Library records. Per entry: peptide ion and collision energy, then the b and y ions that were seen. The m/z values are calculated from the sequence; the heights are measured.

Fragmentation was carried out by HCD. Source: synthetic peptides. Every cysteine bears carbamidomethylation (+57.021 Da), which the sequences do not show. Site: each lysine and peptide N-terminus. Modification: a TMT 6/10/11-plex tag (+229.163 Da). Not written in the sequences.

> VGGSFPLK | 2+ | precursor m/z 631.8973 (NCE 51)
    329.239  64 b1
    376.276  98 y1
    386.260  45 b2
    443.282  77 b3
    489.360  26 y2
    530.314  100 b4
    586.413  58 y3
    677.382  20 b5
    733.481  6 y4
    934.556  2 y7

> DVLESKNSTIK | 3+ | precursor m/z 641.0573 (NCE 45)
    345.197  100 b1
    376.276  53 y1
    444.266  45 b2
    489.360  16 y2
    557.350  25 b3
    565.845  5 b6(2+)
    574.874  3 y6(2+)
    590.407  9 y3
    618.390  8 y7(2+)
    622.866  6 b7(2+)
    666.382  5 b8(2+)
    677.440  12 y4
    682.911  6 y8(2+)
    686.392  25 b4
    716.906  4 b9(2+)
    739.453  3 y9(2+)
    773.424  9 b5
    788.987  3 y10(2+)
    791.482  13 y5

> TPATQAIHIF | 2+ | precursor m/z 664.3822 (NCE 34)
    279.170  3 y2
    300.679  2 y5(2+)
    331.218  12 b1
    364.708  12 y6(2+)
    416.229  19 y3
    499.308  4 b3
    525.301  100 b8(2+)
    581.843  27 b9(2+)
    600.355  5 b4
    728.414  10 b5
    799.451  50 b6
    912.535  76 b7
    997.547  3 y9
    1049.594  3 b8

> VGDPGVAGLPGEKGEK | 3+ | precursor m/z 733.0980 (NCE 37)
    329.239  11 b1
    376.276  9 y1
    386.260  4 b2
    460.302  8 y4(2+)
    501.287  100 b3
    505.318  2 y2
    524.824  2 y5(2+)
    553.335  1 y6(2+)
    562.340  8 y3
    601.861  49 y7(2+)
    655.361  12 b5
    658.403  4 y8(2+)
    686.914  7 y9(2+)
    722.432  9 y10(2+)
    754.430  8 b6
    771.966  3 y11(2+)
    800.477  2 y12(2+)
    818.477  2 b13(2+)
    825.467  5 b7
    849.004  43 y13(2+)
    882.488  14 b8
    911.509  1 b15(2+)
    919.598  3 y4
    935.028  3 y15(2+)
    995.572  8 b9
    1105.662  3 y6
    1202.714  24 y7
    1372.820  3 y9
    1443.857  2 y10

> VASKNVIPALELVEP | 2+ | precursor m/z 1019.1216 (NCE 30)
    116.071  3 y1
    245.113  1 y2
    329.239  2 b1
    400.276  2 b2
    585.884  46 b7(2+)
    634.411  2 b8(2+)
    669.929  17 b9(2+)
    726.471  20 b10(2+)
    790.992  91 b11(2+)
    844.566  1 b4
    847.534  100 b12(2+)
    867.482  2 y8
    897.069  53 b13(2+)
    958.609  2 b5
    961.590  56 b14(2+)
    1057.677  7 b6
    1170.761  27 b7
    1338.851  2 b9
    1451.935  1 b10
    1580.978  2 b11
    1694.062  1 b12